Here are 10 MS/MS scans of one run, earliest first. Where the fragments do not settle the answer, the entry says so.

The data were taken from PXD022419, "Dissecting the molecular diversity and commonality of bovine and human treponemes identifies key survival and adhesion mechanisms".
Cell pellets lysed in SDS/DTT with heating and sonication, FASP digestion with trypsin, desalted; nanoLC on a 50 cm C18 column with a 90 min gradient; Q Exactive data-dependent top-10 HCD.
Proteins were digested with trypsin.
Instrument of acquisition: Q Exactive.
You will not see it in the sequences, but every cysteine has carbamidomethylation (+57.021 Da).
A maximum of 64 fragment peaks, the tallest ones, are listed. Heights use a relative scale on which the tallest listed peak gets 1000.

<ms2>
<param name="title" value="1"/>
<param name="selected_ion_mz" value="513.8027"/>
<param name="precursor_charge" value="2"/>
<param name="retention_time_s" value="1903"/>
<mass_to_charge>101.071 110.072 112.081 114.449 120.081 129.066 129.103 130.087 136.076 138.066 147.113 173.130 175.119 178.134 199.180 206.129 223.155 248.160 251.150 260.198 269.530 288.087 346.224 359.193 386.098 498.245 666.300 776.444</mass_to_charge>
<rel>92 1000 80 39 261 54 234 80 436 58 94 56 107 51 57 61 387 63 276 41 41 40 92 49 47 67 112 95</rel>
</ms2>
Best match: HLLSSLQTK (confidence 90%)
Mods: none
Theoretical neutral mass: 1025.5869 Da
Intensity explained: 60%
Bond coverage: 3 of 8
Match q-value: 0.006
Protein: TPR protein (TPE_1563, S6A082)
Neutral mass: 1025.591 Da
Peaks accounted for:
ion	m/z
H immonium	110.07
a2	223.16
b2	251.15
y1-18	129.10
y7	776.44
y1	147.11
Q immonium	101.07
b3-18	346.22
y1-17	130.09
y2	248.16
y3-17	359.19

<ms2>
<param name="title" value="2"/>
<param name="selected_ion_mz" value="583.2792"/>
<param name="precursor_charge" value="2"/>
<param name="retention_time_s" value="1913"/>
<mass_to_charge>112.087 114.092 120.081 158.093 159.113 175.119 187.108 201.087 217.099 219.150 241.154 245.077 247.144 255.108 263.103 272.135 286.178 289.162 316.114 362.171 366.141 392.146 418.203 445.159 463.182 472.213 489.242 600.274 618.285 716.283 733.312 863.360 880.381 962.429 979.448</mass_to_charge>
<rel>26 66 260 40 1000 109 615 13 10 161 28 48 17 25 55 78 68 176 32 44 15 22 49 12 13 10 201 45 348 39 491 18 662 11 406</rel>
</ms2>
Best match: SVVFDEAENR (confidence 99%)
Mods: none
Theoretical neutral mass: 1164.5411 Da
Intensity explained: 97%
Bond coverage: 8 of 9
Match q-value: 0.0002
Neutral mass: 1164.544 Da
Peaks accounted for:
ion	m/z
a2	159.11
y7	880.38
b2	187.11
y6	733.31
y8	979.45
y5	618.29
F immonium	120.08
y4	489.24
y2	289.16
internal-VF-28	219.15
y1	175.12
y2-17	272.14
b3	286.18
internal-FD	263.10
y3	418.20
internal-DE	245.08
y5-18	600.27
internal-VFD	362.17
y1-17	158.09
y6-17	716.28
internal-DEA	316.11
R-17 immonium	112.09
internal-FDE	392.15
y7-17	863.36
internal-VF	247.14
internal-FDEA	463.18
internal-EA	201.09
internal-DEAE	445.16
y8-17	962.43
y4-17	472.21

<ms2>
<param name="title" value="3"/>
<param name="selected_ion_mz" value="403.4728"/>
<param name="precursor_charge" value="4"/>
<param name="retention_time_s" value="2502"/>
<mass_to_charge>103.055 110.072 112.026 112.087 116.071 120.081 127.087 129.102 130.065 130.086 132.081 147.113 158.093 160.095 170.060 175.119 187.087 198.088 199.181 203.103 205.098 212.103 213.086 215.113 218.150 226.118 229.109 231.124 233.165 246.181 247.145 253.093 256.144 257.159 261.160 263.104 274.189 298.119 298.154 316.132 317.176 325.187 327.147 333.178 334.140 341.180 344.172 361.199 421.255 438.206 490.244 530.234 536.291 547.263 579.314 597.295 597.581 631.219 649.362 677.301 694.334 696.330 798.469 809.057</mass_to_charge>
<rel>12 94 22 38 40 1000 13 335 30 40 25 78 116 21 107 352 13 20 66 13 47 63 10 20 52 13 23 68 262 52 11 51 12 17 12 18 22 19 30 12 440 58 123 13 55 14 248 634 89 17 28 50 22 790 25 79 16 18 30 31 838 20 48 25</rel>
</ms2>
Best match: AGKHDPDKIIDFVR (confidence 90%)
Mods: none
Theoretical neutral mass: 1609.8576 Da
Intensity explained: 27%
Bond coverage: 6 of 13
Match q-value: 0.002
Protein: Malate dehydrogenase (TPE_1890, S6A8T0)
Neutral mass: 1609.862 Da
Peaks accounted for:
ion	m/z
F immonium	120.08
y1	175.12
y1-17	158.09
H immonium	110.07
y3	421.26
y5^2	325.19
R-17 immonium	112.09
y5	649.36
y2	274.19
y4	536.29
b3	257.16
internal-PDK	341.18

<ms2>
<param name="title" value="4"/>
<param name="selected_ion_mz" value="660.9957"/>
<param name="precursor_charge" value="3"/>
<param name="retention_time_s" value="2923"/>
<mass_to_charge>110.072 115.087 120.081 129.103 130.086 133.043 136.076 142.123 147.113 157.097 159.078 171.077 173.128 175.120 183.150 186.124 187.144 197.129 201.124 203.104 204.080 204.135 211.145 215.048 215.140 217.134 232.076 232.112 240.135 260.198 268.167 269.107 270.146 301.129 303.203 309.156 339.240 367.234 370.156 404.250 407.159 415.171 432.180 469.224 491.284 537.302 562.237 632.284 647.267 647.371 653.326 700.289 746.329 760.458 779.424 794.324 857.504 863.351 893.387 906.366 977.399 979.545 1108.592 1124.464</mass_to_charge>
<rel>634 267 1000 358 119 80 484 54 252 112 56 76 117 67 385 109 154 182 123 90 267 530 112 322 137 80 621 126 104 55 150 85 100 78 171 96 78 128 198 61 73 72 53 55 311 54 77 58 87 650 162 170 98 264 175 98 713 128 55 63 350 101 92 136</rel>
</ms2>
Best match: ACVTMHYNFPLGVSTVGK (confidence 99%)
Mods: only the fixed ones
Theoretical neutral mass: 1979.9597 Da
Intensity explained: 74%
Bond coverage: 12 of 17
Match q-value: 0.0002
Protein: Glycine reductase complex protein GrdD (grdD, S5ZS10)
Neutral mass: 1979.965 Da
Peaks accounted for:
ion	m/z
F immonium	120.08
y9	857.50
y7	647.37
H immonium	110.07
b2	232.08
y2	204.14
Y immonium	136.08
internal-PL-28	183.15
y1-18	129.10
b8	977.40
y5	491.28
a2	204.08
y8	760.46
y1	147.11
internal-TMH	370.16
y3	303.20
b6	700.29
internal-PLG	268.17
b9	1124.46
b7	863.35
internal-PLGV	367.23
internal-VT	201.12
y1-17	130.09
internal-VT-28	173.13
internal-GV	157.10
internal-PL	211.15
y2-18	186.12
internal-MH	269.11
C(cam) immonium	133.04
internal-HY	301.13
internal-HYNF	562.24
internal-HYN	415.17
y4	404.25
internal-VTMH	469.22
b7^2	432.18

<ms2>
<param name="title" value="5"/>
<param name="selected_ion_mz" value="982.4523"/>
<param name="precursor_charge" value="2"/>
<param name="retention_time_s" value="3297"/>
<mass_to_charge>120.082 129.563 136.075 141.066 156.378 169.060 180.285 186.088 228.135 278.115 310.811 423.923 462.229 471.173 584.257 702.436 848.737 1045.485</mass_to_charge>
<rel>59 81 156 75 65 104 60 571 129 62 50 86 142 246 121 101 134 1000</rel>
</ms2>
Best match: ANINYDDIPEDELWEK (confidence 60%)
Neutral mass: 1962.890 Da
Peaks accounted for:
ion	m/z
y8	1045.49
b2	186.09
internal-PEDE	471.17
Y immonium	136.08
y3	462.23
internal-NI	228.14
internal-PEDEL	584.26
b2-17	169.06
internal-NY	278.12

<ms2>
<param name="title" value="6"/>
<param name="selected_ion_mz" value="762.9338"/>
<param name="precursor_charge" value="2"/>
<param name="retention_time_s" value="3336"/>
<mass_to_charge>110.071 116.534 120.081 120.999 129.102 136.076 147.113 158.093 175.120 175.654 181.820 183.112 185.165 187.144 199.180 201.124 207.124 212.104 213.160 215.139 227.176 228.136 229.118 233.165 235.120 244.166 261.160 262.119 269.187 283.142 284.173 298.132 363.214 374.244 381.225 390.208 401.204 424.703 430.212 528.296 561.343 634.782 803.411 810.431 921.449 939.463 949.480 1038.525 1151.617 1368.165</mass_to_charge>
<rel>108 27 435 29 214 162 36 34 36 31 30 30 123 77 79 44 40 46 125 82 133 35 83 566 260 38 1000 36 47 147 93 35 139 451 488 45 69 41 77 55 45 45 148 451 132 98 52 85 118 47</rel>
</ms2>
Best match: LFLLVEPANFPHK (confidence 99%)
Mods: none
Theoretical neutral mass: 1523.8500 Da
Intensity explained: 82%
Bond coverage: 9 of 12
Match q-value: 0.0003
Protein: Uncharacterized protein (TPE_2369, S6A1Q5)
Neutral mass: 1523.853 Da
Peaks accounted for:
ion	m/z
b2	261.16
a2	233.17
y3	381.23
y7	810.43
b3	374.24
F immonium	120.08
internal-PH	235.12
y1-18	129.10
internal-PAN	283.14
y3-18	363.21
internal-LL	227.18
y8-18	921.45
internal-LV	213.16
internal-LV-28	185.17
y10	1151.62
H immonium	110.07
y8	939.46
y2	284.17
y9	1038.53
internal-VE	229.12
internal-LL-28	199.18
internal-PANF	430.21
y4	528.30
internal-VE-28	201.12
internal-PH-28	207.12
y1	147.11
internal-NF	262.12

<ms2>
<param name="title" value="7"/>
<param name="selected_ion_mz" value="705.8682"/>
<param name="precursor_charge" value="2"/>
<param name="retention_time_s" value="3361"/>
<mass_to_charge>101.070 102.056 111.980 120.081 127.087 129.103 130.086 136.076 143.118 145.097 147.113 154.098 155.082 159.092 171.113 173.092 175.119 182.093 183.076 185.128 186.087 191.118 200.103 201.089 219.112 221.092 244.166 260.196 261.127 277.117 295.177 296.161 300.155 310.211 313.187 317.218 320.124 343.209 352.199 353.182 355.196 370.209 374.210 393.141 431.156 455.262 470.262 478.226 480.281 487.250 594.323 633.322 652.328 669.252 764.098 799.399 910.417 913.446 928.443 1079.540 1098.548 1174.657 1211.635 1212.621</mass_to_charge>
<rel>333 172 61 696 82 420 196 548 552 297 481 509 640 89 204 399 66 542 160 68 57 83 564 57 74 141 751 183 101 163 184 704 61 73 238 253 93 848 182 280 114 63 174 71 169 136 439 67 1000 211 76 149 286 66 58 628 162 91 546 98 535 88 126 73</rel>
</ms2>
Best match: QALGIEFGDYGLK (confidence 99%)
Mods: none
Theoretical neutral mass: 1409.7191 Da
Intensity explained: 65%
Bond coverage: 10 of 12
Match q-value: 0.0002
Protein: Cholinephosphate cytidylyltransferase/choline kinase (TPE_0059, S5ZJ69)
Neutral mass: 1409.722 Da
Peaks accounted for:
ion	m/z
y4	480.28
b3-17	296.16
F immonium	120.08
y7	799.40
b2	200.10
internal-LG-28	143.12
Y immonium	136.08
y8	928.44
b2-18	182.09
y10	1098.55
y1	147.11
y1-18	129.10
a1	101.07
y6	652.33
b4-17	353.18
y3	317.22
b3	313.19
internal-LG	171.11
y1-17	130.09
b3-18	295.18
y2	260.20
b4-18	352.20
E immonium	102.06
internal-EF	277.12
b2-17	183.08
y12-17^2	633.32
internal-YG	221.09
y11	1211.64
internal-FGD	320.12
b9-18	913.45
b6-18	594.32
internal-GDYG	393.14
internal-AL	185.13
b4	370.21
internal-GIE	300.16

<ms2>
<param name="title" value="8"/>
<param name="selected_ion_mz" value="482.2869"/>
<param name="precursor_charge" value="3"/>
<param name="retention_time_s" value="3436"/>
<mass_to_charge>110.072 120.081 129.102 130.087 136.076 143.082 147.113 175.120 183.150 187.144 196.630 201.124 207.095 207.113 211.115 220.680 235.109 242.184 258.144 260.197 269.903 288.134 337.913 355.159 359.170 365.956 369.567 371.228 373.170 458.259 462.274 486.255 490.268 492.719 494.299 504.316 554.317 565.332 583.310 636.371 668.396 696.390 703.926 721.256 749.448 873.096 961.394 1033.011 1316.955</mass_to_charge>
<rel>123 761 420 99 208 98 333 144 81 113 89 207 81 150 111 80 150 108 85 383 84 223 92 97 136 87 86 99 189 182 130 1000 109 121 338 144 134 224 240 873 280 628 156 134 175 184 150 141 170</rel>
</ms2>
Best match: KEDIPLLAASFIK (confidence 99%)
Mods: none
Theoretical neutral mass: 1443.8337 Da
Intensity explained: 65%
Bond coverage: 10 of 12
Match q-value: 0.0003
Protein: Sigma-54 dependent transcriptional regulator/response regulator (TPE_2216, S5ZWD4)
Neutral mass: 1443.839 Da
Peaks accounted for:
ion	m/z
b4	486.26
y6	636.37
F immonium	120.08
b6	696.39
y1-18	129.10
y2	260.20
y4	494.30
y1	147.11
a6	668.40
b5	583.31
y5	565.33
b3	373.17
a4	458.26
y7	749.45
internal-SF-28	207.11
internal-SF	235.11
y2-18	242.18
y1-17	130.09
internal-AA	143.08
b3-18	355.16
b2	258.14

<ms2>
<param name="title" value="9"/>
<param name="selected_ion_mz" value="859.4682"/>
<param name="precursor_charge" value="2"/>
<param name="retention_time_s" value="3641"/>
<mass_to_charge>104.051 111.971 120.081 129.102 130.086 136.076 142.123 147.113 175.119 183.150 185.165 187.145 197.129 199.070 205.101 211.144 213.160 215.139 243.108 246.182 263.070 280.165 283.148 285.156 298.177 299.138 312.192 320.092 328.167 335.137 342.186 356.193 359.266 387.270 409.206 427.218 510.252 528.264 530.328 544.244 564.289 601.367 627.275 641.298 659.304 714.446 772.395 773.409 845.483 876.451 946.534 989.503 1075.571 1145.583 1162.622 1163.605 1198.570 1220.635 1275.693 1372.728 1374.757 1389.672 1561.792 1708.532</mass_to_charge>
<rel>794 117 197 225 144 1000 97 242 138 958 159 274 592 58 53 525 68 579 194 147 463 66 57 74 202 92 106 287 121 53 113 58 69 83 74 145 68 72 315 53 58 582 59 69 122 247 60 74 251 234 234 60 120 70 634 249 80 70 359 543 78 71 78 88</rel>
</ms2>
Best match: ITMPLSETMIAGNLVK (confidence 99%)
Mods: none
Theoretical neutral mass: 1716.9154 Da
Intensity explained: 69%
Bond coverage: 13 of 15
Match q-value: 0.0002
Protein: TldD/PmbA (TPE_2188, S5ZPV5)
Neutral mass: 1716.922 Da
Peaks accounted for:
ion	m/z
internal-PL-28	183.15
M immonium	104.05
y11	1162.62
b2-18	197.13
y6	601.37
b2	215.14
y13	1372.73
internal-PL	211.14
y12	1275.69
y5	530.33
a2	187.15
y8	845.48
y7	714.45
y1	147.11
y9	946.53
y1-18	129.10
internal-PLS	298.18
internal-AGN	243.11
internal-LV-28	185.17
y2	246.18
internal-PLSE	427.22
y1-17	130.09
internal-PLSETM	659.30
b3-18	328.17
y10	1075.57
internal-MPL	342.19
internal-GNL	285.16
internal-PLSET	528.26
y11-17	1145.58
y3	359.27
internal-LV	213.16
internal-PLS-18	280.17
b7	772.40
internal-IAGN	356.19

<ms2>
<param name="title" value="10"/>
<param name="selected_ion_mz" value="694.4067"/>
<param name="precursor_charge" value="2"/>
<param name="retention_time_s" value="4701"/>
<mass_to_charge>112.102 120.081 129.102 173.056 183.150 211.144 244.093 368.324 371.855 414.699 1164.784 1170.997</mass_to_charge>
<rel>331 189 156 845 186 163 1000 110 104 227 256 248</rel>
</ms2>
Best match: DGAIIAPIFMLVK (confidence 60%)
Neutral mass: 1386.799 Da
Peaks accounted for:
ion	m/z
b3	244.09
b2	173.06
F immonium	120.08
internal-PI-28	183.15
internal-PI	211.14
y1-18	129.10